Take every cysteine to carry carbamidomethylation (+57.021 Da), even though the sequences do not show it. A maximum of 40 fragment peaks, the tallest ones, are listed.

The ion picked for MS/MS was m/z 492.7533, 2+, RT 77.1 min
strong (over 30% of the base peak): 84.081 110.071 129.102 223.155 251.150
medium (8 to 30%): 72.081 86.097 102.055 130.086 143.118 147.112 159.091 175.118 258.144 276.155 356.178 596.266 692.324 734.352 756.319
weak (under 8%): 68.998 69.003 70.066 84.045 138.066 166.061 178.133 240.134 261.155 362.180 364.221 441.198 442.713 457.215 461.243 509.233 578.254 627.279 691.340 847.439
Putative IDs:
1. HIEESIEK | 99%
Mods: none; Intensity explained: 76%; Backbone bonds with an ion: 6 of 7; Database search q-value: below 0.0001; Organism: Danio rerio; Measured neutral mass: 983.492 Da; Residues whose order the peaks leave open: none
Peak assignments: E-18 immonium (84.045), K-17 immonium (84.081), L/I immonium (86.097), E immonium (102.055), H immonium (110.071), y1-18 (129.102), y1-17 (130.086), y1 (147.112), a2 (223.155), b2 (251.150), y2-18 (258.144), y2 (276.155), b3-18 (362.180), b4 (509.233), b5-18 (578.254), b5 (596.266), b6-18 (691.340), y6 (734.352), y7 (847.439)

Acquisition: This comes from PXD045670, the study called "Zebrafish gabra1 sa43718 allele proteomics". Sampled organism(s): Danio rerio. Conditions of this sample: material: whole brain homogenate. Proteins were subjected to digestion with trypsin. Mass spectrometer: Q Exactive.